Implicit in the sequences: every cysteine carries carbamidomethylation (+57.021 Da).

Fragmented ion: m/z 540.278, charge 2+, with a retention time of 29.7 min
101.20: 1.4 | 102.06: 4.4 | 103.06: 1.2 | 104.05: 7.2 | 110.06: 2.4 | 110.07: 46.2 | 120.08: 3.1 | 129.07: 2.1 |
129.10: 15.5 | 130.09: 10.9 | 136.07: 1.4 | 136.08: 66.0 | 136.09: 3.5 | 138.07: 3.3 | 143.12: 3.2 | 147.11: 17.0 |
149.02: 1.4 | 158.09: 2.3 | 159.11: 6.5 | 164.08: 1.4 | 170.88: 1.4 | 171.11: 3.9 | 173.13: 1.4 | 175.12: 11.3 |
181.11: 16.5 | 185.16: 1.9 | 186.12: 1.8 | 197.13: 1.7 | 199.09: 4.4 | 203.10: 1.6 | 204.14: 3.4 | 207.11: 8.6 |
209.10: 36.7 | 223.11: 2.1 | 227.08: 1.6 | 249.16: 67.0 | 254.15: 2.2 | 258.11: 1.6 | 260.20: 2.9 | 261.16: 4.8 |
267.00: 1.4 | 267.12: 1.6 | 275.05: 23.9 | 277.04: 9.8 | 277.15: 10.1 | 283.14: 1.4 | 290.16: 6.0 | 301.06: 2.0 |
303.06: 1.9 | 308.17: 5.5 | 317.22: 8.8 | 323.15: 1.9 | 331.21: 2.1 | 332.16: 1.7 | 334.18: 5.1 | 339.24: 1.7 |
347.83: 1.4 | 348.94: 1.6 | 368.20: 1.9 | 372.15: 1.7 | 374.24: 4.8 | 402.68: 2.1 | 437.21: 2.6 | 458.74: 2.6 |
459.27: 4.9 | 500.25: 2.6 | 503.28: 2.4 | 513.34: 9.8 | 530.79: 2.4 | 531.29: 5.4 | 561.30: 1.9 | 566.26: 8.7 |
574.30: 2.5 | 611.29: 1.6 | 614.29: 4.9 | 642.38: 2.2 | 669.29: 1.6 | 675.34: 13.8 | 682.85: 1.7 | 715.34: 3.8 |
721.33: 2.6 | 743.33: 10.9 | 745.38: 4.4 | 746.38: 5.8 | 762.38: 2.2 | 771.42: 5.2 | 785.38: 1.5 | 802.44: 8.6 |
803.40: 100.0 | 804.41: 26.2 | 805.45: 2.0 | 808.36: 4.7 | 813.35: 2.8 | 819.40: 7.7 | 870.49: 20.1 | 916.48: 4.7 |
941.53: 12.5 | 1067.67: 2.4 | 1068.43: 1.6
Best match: YIGASEQGVR
Assignment confidence: 0.99
Modifications: none | Monoisotopic mass: 1078.5407 Da | Share of listed intensity explained: 39% | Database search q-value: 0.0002 | Observed mass: 1078.541 Da | Stretches of unproven order: S5-E6, G8-V9
Annotation:
ion	m/z
E immonium	102.06
Y immonium	136.08
y1-17	158.09
y1	175.12
a2	249.16
b2	277.15
y3	331.21
b3	334.18
y9(2+)	458.74
y4	459.27
y6	675.34
y7	746.38
y8	803.40
y9	916.48
Probably mixed in: HAVEEPVGIK/2 at m/z 539.80, with y1 147.11, b2 209.10, y2 260.20, b3 308.17, y3 317.22, b4 437.21, y5 513.34, b5 566.26, y6 642.38, b7 762.38, y7 771.42, b8 819.40, y8 870.49, y9 941.53

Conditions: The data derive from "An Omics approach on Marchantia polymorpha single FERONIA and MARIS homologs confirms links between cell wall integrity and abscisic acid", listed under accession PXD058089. The biological material was derived from Marchantia polymorpha. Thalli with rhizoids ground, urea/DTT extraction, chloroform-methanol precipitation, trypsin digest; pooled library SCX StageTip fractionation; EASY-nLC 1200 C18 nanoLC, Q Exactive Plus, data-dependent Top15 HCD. Recorded for this sample: run type: fraction series; material: thallus with rhizoids; pooled conditions: Tak-1, Tak-2, Mpfer-1, Mpmri-1; extract: strong cation exchange fractionation; fraction: SCX fraction 7. Protease for the digest: trypsin. Instrument = Q Exactive Plus; fragmentation = HCD.